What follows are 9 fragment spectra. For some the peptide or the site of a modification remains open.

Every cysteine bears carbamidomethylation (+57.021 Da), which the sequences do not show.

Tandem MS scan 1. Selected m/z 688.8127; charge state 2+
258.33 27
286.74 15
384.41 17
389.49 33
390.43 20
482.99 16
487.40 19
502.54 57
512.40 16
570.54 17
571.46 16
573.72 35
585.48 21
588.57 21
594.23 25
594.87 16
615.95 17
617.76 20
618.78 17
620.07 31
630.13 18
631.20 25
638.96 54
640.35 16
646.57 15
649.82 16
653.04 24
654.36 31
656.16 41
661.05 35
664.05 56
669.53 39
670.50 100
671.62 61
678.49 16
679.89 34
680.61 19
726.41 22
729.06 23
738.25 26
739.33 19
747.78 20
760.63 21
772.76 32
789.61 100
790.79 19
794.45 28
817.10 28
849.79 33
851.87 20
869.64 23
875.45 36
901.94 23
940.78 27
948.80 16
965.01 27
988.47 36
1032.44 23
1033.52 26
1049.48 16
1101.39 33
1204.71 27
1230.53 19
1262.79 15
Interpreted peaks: 389.49: y3; 502.54: y4; 789.61: y7; 1204.71: y11; 875.45: b9; 988.47: b10; 1230.53: b12; 679.89: p-H2O^2; 790.79: y7 13C
Top hit: N(deam)GGDNETADLLEK, probability 0.98
Calculated mass: 1375.6103 Da
Cleavages seen: 5 of 12
Precursor neutral mass: 1375.611 Da
Residues whose order the peaks leave open: N1-G2, G3-E6, T7-D9, L11-E12

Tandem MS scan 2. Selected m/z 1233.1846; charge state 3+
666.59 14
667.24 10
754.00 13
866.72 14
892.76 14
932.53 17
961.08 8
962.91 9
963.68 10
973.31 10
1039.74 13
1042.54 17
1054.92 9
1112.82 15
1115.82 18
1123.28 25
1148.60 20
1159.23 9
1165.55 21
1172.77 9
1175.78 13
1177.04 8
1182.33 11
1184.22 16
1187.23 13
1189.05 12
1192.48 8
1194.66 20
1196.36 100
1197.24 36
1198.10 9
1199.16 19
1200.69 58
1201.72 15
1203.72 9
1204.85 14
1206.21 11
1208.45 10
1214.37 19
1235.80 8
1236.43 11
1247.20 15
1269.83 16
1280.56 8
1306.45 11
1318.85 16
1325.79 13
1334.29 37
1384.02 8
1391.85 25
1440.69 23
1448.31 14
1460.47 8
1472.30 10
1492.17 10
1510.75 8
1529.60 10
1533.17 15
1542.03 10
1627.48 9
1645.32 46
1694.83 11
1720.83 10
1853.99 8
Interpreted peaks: none
Top hit: unidentified
Precursor neutral mass: 3696.532 Da

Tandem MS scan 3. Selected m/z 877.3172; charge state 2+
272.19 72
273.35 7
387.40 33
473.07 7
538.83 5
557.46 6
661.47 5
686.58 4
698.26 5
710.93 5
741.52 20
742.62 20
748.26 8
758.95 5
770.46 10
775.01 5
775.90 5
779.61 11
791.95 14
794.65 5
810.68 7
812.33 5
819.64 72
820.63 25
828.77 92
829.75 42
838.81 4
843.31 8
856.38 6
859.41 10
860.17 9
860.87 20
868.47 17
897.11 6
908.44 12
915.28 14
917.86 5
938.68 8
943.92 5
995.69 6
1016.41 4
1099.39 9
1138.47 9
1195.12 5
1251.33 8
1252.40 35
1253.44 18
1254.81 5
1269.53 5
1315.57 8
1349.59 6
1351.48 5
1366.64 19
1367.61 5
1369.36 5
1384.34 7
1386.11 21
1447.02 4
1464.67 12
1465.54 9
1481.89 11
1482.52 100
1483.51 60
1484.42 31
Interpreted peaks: 272.19: y2; 387.40: y3; 557.46: y5; 741.52: y7; 908.44: y8; 1252.40: y11; 791.95: y13^2; 1482.52: b13; 1138.47: y10-NH3; 748.26: b7-H3PO4; 915.28: b8-H3PO4; 1099.39: b10-H3PO4; 1269.53: b12-H3PO4; 1349.59: b12-H2O; 1384.34: b13-H3PO4; 1464.67: b13-H2O; 828.77: p-H3PO4^2; 868.47: p-H2O^2; 1253.44: y11 13C; 1483.51: b13 13C
Top hit: GNYS(ph)PCSS(ph)PSGIDPR, probability 0.90 / GNYS(ph)PCS(ph)SPSGIDPR, probability 0.05
The fragments leave the site open.
Calculated mass: 1752.6216 Da
Cleavages seen: 7 of 14
From protein: Zinc finger CCCH domain-containing protein 55 (At5g12440, Q94CJ8)
Location: 452-466
Precursor neutral mass: 1752.620 Da
Residues whose order the peaks leave open: G1-N2, Y3-S4, P5-S7, P9-S10, G11-I12, P14-R15

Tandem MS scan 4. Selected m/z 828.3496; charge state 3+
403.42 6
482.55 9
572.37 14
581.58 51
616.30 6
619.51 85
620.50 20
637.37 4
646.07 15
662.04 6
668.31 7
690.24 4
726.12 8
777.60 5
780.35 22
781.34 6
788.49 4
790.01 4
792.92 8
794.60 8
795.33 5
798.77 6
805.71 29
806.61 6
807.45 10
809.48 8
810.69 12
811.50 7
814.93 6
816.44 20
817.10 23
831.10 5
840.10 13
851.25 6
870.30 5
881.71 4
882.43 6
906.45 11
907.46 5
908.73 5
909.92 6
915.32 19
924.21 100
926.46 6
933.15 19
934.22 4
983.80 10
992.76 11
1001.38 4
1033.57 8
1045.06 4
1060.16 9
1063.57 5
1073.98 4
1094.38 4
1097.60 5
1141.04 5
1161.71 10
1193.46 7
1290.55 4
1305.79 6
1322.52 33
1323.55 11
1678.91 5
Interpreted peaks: none
Top hit: no confident match
Precursor neutral mass: 2482.027 Da

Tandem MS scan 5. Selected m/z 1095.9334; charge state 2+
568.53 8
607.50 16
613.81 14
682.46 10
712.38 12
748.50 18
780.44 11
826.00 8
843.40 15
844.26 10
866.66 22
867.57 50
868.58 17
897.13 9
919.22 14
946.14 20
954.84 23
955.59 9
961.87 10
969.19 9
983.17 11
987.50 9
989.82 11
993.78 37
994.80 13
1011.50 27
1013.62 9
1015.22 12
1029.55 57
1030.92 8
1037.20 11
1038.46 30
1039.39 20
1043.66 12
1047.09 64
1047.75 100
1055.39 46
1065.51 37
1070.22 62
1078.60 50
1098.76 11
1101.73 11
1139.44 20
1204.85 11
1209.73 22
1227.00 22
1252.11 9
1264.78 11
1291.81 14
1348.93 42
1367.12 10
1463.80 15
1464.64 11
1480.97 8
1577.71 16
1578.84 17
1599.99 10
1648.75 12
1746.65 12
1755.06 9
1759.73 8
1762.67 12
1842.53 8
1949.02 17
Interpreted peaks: 867.57: y8; 1011.50: y10; 1291.81: y12; 1348.93: y13; 1463.80: y14; 1577.71: y15; 1648.75: y16; 1762.67: y17; 946.14: y18^2; 843.40: b8; 897.13: y18-H3PO4^2; 989.82: y20-H3PO4^2; 1029.55: y20-H2O^2; 1139.44: b12-H3PO4; 1047.09: p-H3PO4^2; 844.26: b8 13C; 868.58: y8 13C; 1464.64: y14 13C; 1578.84: y15 13C
Top hit: DGQQNANDGS(ph)IGSPM(ox)QSSSSK, probability 0.55 / DGQQNANDGSIGS(ph)PM(ox)QSSSSK, probability 0.40
The fragments leave the site open.
From protein: Transcriptional corepressor LEUNIG_HOMOLOG (LUH, O48847)
Location: 327-347
Precursor neutral mass: 2189.852 Da

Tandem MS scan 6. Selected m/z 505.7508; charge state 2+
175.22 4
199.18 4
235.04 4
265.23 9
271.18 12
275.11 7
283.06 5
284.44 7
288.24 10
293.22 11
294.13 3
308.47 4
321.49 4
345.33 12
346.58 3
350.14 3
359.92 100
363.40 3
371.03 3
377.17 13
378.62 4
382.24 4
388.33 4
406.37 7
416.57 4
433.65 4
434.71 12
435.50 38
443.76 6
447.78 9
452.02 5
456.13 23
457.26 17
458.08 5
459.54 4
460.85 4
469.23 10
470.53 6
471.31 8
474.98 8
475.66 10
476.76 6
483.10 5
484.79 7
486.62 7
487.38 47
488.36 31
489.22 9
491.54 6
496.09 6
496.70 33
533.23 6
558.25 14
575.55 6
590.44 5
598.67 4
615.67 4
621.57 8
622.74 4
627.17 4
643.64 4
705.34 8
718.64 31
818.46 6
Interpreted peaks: 175.22: y1; 288.24: y2; 435.50: y3; 621.57: y5; 718.64: y6; 359.92: y6^2; 293.22: b2; 487.38: b4-H2O; 818.46: b7-H2O; 265.23: a2; 496.70: p-H2O^2; 622.74: y5 13C
Top hit: EYPN(deam)AFIR, probability 0.99
Calculated mass: 1009.4869 Da
Cleavages seen: 5 of 7
From protein: Ribulose bisphosphate carboxylase small subunit 1A, chloroplastic (RBCS-1A, P10795)
Location: 148-155
Precursor neutral mass: 1009.487 Da
Residues whose order the peaks leave open: E1-Y2, N4-A5

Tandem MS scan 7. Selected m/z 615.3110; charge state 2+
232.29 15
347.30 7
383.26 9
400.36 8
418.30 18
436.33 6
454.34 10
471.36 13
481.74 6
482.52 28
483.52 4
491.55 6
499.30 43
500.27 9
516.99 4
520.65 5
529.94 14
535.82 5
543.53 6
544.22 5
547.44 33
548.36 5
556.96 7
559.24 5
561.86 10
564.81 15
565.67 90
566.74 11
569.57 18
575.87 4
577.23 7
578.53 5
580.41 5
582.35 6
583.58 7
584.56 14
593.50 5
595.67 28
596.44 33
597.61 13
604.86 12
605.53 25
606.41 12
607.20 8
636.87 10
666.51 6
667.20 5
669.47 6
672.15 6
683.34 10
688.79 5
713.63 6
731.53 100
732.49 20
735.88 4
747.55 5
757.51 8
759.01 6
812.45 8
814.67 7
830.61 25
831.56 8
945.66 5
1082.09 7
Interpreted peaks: 232.29: y2; 347.30: y3; 418.30: y4; 547.44: y5; 731.53: y7; 830.61: y8; 499.30: b5; 812.45: b8; 383.26: b4-NH3; 666.51: b7-NH3; 471.36: a5; 500.27: b5 13C; 548.36: y5 13C; 732.49: y7 13C; 831.56: y8 13C
Top hit: N(deam)GNLVLAEADGR, probability 0.50 / NGN(deam)LVLAEADGR, probability 0.50
The fragments leave the site open.
From protein: EP1-like glycoprotein 2 (At1g78830, Q9ZVA2)
Location: 114-125
Precursor neutral mass: 1228.607 Da

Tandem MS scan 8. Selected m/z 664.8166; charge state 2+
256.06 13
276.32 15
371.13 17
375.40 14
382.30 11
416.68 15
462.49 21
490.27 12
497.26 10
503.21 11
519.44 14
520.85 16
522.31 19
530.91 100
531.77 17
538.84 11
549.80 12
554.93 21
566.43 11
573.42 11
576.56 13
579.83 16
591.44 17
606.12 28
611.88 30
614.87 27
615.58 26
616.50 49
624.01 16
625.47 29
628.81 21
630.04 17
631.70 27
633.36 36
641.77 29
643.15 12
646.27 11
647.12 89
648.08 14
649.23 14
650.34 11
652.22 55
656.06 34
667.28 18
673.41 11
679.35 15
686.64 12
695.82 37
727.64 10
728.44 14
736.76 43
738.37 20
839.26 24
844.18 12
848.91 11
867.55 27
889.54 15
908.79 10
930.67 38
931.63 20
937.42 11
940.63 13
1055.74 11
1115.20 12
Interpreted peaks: 276.32: y2; 375.40: y3; 462.49: y4; 625.47: y5; 738.37: y6; 940.63: y8; 1055.74: y9; 490.27: b5; 591.44: b6; 867.55: b8; 371.13: b4-H2O; 573.42: b6-H2O; 937.42: b9-NH3; 656.06: p-H2O^2
Top hit: N(deam)SADTTIYSVEK, probability 0.99
Calculated mass: 1327.6143 Da
Cleavages seen: 8 of 11
From protein: Heat shock 70 kDa protein 9, mitochondrial (HSP70-9, Q8GUM2)
Location: 581-592
Precursor neutral mass: 1327.619 Da
Residues whose order the peaks leave open: N1-A3, E11-K12

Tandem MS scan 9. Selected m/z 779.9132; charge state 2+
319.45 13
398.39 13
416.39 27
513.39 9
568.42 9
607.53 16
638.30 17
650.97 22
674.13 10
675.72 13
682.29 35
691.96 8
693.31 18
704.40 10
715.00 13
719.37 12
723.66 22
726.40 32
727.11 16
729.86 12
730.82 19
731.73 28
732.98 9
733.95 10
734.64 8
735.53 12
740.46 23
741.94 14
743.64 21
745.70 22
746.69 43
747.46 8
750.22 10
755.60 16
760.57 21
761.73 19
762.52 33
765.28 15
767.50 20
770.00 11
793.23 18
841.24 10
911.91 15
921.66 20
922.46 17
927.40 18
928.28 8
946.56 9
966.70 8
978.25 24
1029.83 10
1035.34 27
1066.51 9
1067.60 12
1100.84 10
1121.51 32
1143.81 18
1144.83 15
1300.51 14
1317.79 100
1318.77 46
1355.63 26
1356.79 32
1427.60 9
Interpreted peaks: 319.45: y3; 416.39: y4; 693.31: y6; 921.66: y8; 1121.51: y10; 1317.79: y12; 723.66: y13^2; 638.30: b6; 767.50: b7; 1143.81: b10; 1355.63: b12; 513.39: y5-NH3; 1144.83: b10 13C; 1318.77: y12 13C
Top hit: (ac)-AKPVSIEVYNPN(deam)GK, probability 0.98
Calculated mass: 1557.8039 Da
Cleavages seen: 9 of 13
From protein: Glycerate dehydrogenase HPR, peroxisomal (HPR, Q9C9W5)
Location: 2-15
Precursor neutral mass: 1557.812 Da
Residues whose order the peaks leave open: P3-V4, S5-I6, Y9-N10, G13-K14

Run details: Organism: Arabidopsis thaliana. These spectra were measured on LTQ Orbitrap. Fragment masses are of low resolution, good to about 0.5 m/z.